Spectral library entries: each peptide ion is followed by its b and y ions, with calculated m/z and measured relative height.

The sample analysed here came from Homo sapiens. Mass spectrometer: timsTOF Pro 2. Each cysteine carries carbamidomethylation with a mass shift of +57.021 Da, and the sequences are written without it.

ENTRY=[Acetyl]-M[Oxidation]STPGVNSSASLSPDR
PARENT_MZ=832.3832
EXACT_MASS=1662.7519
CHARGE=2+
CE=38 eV
{832.416, 100} <y(8)>
{832.351, 54} <b(8)>
{1286.634, 36} <y(13)>
{1189.581, 31} <y(12)>
{378.133, 26} <b(3)>
{1489.647, 26} <b(15)>
{475.186, 18} <b(4)>

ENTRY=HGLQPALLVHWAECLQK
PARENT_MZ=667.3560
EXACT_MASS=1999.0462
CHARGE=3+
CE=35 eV
{436.230, 100} <b(4)>
{626.851, 82} <b(11)++>
{536.256, 78} <y(8)++>
{604.320, 71} <b(6)>
{1170.572, 65} <y(9)>
{533.811, 61} <b(10)++>
{782.919, 54} <y(13)++>
{275.171, 53} <y(2)>
{717.404, 53} <b(7)>
{934.445, 50} <y(7)>
{748.366, 47} <y(6)>
{830.488, 47} <b(8)>
{548.286, 46} <y(4)>
{932.001, 46} <y(16)++>
{726.891, 46} <b(13)++>
{302.664, 43} <b(6)++>
{308.172, 41} <b(3)>
{415.748, 38} <b(8)++>
{863.448, 30} <b(15)++>
{1071.504, 28} <y(8)>
{1283.656, 25} <y(10)>
{642.332, 24} <y(10)++>
{677.329, 24} <y(5)>
{359.206, 23} <b(7)++>
{929.557, 20} <b(9)>
{662.370, 19} <b(12)++>
{388.255, 11} <y(3)>
{533.283, 10} <b(5)>
{806.906, 9} <b(14)++>
{1066.616, 9} <b(10)>

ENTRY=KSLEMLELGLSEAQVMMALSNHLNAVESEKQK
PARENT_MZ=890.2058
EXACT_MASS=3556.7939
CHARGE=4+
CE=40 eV
{601.328, 100} <b(11)++>
{899.959, 99} <y(16)++>
{403.266, 88} <y(3)>
{831.428, 87} <b(7)>
{501.270, 85} <b(9)++>
{965.480, 75} <y(17)++>
{765.398, 68} <b(14)++>
{275.171, 67} <y(2)>
{698.863, 64} <y(12)++>
{1015.014, 64} <y(18)++>
{814.932, 62} <b(15)++>
{416.218, 60} <b(7)++>
{589.301, 57} <b(5)>
{918.489, 55} <y(8)>
{1001.534, 54} <b(9)>
{1222.599, 54} <y(22)++>
{742.379, 50} <y(13)++>
{1179.083, 49} <y(21)++>
{701.368, 45} <b(13)++>
{1114.562, 45} <y(20)++>
{944.512, 42} <b(8)>
{458.261, 33} <b(4)>
{702.385, 32} <b(6)>
{557.812, 31} <b(10)++>
{834.439, 31} <y(15)++>
{847.452, 27} <y(7)>
{1201.650, 27} <b(11)>
{1279.141, 27} <y(23)++>
{1032.532, 25} <y(9)>
{619.341, 14} <y(5)>
{1330.692, 14} <b(12)>
{798.921, 13} <y(14)++>
{1114.618, 13} <b(10)>
{1364.194, 13} <y(25)++>
{1079.043, 12} <y(19)++>
{1529.788, 12} <b(14)>

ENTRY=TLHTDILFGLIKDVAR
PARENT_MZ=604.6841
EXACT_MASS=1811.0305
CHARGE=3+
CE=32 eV
{568.273, 100} <b(5)>
{436.272, 97} <y(8)++>
{681.357, 79} <b(6)>
{588.346, 72} <y(5)>
{352.198, 64} <b(3)>
{814.515, 57} <y(7)>
{345.224, 50} <y(3)>
{1460.847, 48} <y(13)>
{1018.604, 47} <y(9)>
{460.251, 45} <y(4)>
{794.441, 38} <b(7)>
{799.457, 38} <y(14)++>
{871.536, 19} <y(8)>
{701.430, 17} <y(6)>

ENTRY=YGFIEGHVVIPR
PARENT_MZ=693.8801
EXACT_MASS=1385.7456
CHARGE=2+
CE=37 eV
{777.473, 100} <y(7)>
{720.452, 83} <y(6)>
{583.393, 78} <y(5)>
{906.516, 68} <y(8)>
{368.160, 58} <b(3)>
{484.324, 56} <y(4)>
{385.256, 42} <y(3)>
{903.436, 33} <b(8)>
{1019.600, 33} <y(9)>
{667.309, 30} <b(6)>
{804.367, 30} <b(7)>
{1115.588, 27} <b(10)>
{272.172, 21} <y(2)>
{610.287, 17} <b(5)>
{481.245, 17} <b(4)>
{1002.504, 16} <b(9)>
{1223.690, 9} <y(11)>
{1166.668, 8} <y(10)>

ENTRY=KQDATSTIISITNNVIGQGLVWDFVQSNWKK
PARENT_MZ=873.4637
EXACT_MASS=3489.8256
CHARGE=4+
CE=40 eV
{953.005, 100} <y(16)++>
{744.389, 91} <b(14)++>
{518.782, 83} <y(8)++>
{845.436, 77} <b(8)>
{958.520, 64} <b(9)>
{732.352, 62} <b(7)>
{1036.557, 55} <y(8)>
{1337.664, 53} <y(10)>
{775.412, 49} <y(12)++>
{1167.105, 48} <y(20)++>
{1267.164, 47} <y(22)++>
{896.462, 46} <y(15)++>
{443.225, 42} <b(4)>
{576.296, 42} <y(9)++>
{790.421, 41} <y(6)>
{544.273, 37} <b(5)>
{718.870, 36} <y(11)++>
{867.952, 36} <y(14)++>
{1002.539, 36} <y(17)++>
{461.287, 34} <y(3)>
{1151.584, 34} <y(9)>
{1059.560, 31} <y(18)++>
{1116.582, 30} <y(19)++>
{1323.706, 27} <y(23)++>
{1045.552, 25} <b(10)>
{1170.632, 25} <b(22)++>
{662.362, 23} <y(5)>
{523.280, 23} <b(10)++>
{687.367, 22} <b(13)++>
{1158.636, 21} <b(11)>
{803.922, 20} <y(13)++>
{1436.732, 20} <y(11)>
{479.764, 19} <b(9)++>
{793.923, 18} <b(15)++>
{575.330, 17} <y(4)>
{630.346, 17} <b(12)++>
{423.222, 16} <b(8)++>
{631.305, 16} <b(6)>
{889.489, 16} <y(7)>
{1259.684, 16} <b(12)>
{1606.838, 15} <y(13)>
{1223.647, 8} <y(21)++>
{1373.727, 8} <b(13)>
{1672.867, 8} <b(30)++>
{579.822, 8} <b(11)++>
{669.336, 8} <y(10)++>
{850.465, 8} <b(16)++>
{1487.770, 8} <b(14)>

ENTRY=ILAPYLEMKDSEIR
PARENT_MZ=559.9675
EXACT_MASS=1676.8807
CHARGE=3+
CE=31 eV
{504.278, 100} <y(4)>
{619.305, 86} <y(5)>
{504.245, 72} <y(8)++>
{747.400, 72} <y(6)>
{560.787, 66} <y(9)++>
{642.319, 66} <y(10)++>
{690.845, 55} <y(11)++>
{1007.483, 55} <y(8)>
{1283.630, 54} <y(10)>
{288.203, 51} <y(2)>
{752.392, 45} <b(13)++>
{417.246, 29} <y(3)>
{695.850, 29} <b(12)++>
{671.413, 28} <b(6)>
{726.364, 26} <y(12)++>
{439.724, 14} <y(7)++>
{1120.567, 14} <y(9)>
{878.440, 13} <y(7)>

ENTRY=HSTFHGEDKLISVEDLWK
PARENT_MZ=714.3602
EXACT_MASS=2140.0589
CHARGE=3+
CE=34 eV
{576.775, 100} <b(10)++>
{561.303, 35} <y(4)>
{1039.459, 29} <b(9)>
{997.984, 27} <b(17)++>
{1265.627, 24} <b(11)>
{520.233, 22} <b(9)++>
{633.317, 22} <b(11)++>
{789.414, 10} <y(6)>
{876.446, 10} <y(7)>

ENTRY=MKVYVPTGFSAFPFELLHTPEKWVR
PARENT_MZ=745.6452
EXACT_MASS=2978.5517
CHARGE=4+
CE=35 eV
{438.736, 100} <b(8)++>
{826.451, 90} <y(13)++>
{522.274, 89} <b(4)>
{359.211, 86} <b(3)>
{1052.554, 78} <y(17)++>
{935.504, 65} <y(15)++>
{1181.602, 57} <b(11)>
{876.465, 38} <b(8)>
{1110.565, 36} <b(10)>
{1165.648, 36} <y(9)>
{1131.589, 35} <y(19)++>
{621.343, 33} <b(5)>
{1081.065, 17} <y(18)++>

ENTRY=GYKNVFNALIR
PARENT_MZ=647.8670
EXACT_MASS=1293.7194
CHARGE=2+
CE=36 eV
{946.547, 100} <y(8)>
{472.324, 84} <y(4)>
{733.436, 84} <y(6)>
{1074.642, 64} <y(9)>
{463.230, 57} <b(4)>
{562.298, 56} <b(5)>
{832.504, 56} <y(7)>
{586.367, 16} <y(5)>
{401.287, 13} <y(3)>